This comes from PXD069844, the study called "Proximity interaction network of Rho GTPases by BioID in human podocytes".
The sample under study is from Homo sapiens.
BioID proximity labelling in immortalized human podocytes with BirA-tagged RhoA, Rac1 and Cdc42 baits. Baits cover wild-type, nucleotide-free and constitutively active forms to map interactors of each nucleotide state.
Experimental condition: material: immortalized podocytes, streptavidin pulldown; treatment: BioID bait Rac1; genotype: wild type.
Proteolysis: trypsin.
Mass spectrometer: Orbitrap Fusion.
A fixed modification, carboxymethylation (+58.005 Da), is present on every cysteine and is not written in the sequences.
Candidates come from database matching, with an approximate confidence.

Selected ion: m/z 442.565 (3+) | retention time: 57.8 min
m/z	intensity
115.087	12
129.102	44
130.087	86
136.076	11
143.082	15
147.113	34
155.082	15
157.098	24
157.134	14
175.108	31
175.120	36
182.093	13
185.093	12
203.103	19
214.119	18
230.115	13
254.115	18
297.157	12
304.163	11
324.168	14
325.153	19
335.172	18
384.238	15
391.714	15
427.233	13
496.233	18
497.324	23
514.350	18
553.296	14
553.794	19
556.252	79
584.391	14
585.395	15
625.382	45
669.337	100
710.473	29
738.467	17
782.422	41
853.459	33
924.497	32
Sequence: TTQAAAIIDHER, probability 99%
Mods: none | Theoretical neutral mass: 1324.6735 Da | Explained intensity: 50% | Organism: Homo sapiens | Observed mass: 1324.673 Da
What each peak is: 669.337 is y5; 556.252 is y4; 782.422 is y6; 175.120 is y1; 853.459 is y7; 924.497 is y8; 175.108 is a2; 203.103 is b2; 214.119 is internal-AAA; 335.172 is y5++; 391.714 is y6++; 143.082 is internal-AA; 553.296 is y10-H2O++; 230.115 is internal-TQ; 427.233 is y7++; 185.093 is b2-H2O; 115.087 is internal-AA-CO; 304.163 is y2